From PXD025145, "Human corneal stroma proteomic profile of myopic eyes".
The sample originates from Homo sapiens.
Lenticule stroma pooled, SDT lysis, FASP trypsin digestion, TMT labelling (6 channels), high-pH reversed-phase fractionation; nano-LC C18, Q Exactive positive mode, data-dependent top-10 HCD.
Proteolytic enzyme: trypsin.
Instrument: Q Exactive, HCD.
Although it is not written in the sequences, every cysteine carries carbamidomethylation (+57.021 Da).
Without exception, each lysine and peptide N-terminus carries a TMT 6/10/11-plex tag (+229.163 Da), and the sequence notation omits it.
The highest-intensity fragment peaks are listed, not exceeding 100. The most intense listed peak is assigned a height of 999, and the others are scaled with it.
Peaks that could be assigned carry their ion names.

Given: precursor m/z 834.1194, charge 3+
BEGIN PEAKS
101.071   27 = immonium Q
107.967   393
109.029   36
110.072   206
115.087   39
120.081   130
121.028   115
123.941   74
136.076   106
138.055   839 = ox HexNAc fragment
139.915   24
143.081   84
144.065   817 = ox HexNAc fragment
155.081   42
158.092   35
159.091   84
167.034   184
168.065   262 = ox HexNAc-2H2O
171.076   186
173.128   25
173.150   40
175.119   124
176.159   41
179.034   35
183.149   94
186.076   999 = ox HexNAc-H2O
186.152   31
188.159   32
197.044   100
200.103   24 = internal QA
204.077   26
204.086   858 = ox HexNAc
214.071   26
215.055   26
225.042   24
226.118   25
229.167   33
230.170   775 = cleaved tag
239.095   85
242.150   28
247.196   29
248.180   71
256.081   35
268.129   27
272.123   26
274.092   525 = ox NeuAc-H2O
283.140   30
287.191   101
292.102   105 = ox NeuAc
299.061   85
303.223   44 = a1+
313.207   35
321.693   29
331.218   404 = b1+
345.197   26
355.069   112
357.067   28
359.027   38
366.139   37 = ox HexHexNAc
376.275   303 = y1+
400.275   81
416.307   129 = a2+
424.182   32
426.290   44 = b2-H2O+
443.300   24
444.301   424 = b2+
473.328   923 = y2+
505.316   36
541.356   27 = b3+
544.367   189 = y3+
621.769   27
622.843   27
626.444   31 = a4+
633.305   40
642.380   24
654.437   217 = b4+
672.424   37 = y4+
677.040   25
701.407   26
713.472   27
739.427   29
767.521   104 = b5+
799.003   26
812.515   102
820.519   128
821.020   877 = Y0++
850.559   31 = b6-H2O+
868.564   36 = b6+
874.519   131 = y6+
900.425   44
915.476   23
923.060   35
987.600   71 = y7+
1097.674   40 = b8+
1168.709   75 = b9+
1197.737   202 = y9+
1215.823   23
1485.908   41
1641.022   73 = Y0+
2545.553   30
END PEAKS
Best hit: TLPILTTQAPK + O-linked sugar of composition HexNAc2Hex1NeuAc1 (+859.307 Da) (site open)
P(correct): 0.90
Other candidates: none close
Neutral mass: 2499.336 Da